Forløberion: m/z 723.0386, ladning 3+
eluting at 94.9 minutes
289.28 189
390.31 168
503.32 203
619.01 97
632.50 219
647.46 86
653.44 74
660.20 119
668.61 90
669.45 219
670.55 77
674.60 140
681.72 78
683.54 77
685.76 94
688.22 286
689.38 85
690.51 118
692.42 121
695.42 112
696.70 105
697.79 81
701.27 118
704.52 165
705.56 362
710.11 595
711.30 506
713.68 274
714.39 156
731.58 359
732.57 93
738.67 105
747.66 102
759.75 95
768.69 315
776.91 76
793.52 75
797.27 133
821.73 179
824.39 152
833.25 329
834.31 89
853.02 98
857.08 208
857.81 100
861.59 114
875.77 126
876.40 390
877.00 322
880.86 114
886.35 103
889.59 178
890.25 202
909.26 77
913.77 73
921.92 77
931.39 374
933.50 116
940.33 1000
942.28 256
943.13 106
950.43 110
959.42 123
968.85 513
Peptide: no confident match
Precursor neutral mass: 2166.094 Da

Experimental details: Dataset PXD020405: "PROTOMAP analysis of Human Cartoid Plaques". Sample from Homo sapiens. The sample: material: carotid atherosclerotic plaque tissue; clinical group: carotid atherosclerosis; method: SDS-PAGE in-gel tryptic digest, label-free LC-MS/MS; fraction: gel band 1. The peptides come from proteins digested with trypsin. Fragmentation by CID. Fragment m/z values are accurate only to about 0.5.